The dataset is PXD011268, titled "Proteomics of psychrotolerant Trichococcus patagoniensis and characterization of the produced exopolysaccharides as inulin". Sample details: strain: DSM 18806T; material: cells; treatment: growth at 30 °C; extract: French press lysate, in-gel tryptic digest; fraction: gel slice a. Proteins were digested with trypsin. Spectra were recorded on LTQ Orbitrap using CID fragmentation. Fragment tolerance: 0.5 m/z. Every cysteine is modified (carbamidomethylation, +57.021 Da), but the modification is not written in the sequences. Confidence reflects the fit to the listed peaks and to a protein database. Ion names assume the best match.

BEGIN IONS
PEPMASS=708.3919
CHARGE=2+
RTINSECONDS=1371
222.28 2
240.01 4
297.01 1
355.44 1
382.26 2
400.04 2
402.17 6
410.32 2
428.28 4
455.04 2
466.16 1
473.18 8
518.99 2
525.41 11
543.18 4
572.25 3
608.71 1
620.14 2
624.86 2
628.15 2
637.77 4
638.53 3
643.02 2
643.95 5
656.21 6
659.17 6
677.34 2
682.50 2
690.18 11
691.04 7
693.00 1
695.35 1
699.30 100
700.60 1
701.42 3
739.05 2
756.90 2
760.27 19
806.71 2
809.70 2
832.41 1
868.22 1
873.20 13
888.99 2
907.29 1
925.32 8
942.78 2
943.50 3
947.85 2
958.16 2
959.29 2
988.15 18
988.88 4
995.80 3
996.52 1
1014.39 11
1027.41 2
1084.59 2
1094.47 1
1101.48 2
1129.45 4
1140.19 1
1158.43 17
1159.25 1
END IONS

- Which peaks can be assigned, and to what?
  y4 402.17 | y5 473.18 | y6 572.25 | y7 659.17 | y8 760.27 | y9 873.20 | y10 988.15 | y11 1101.48 | y12 1158.43 | y13^2 643.95 | b5 543.18 | b6 656.21 | b9 943.50 | b10 1014.39 | b2-H2O 240.01 | b9-H2O 925.32 | precursor-H2O^2 699.30 | y12 iso1 1159.25

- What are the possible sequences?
  EKGIDITSVAPTGK (99%)

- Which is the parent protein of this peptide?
  Dihydrolipoamide acetyltransferase component of pyruvate dehydrogenase complex (C8U37_101219, A0A2T5IRD0), residues 238 to 251.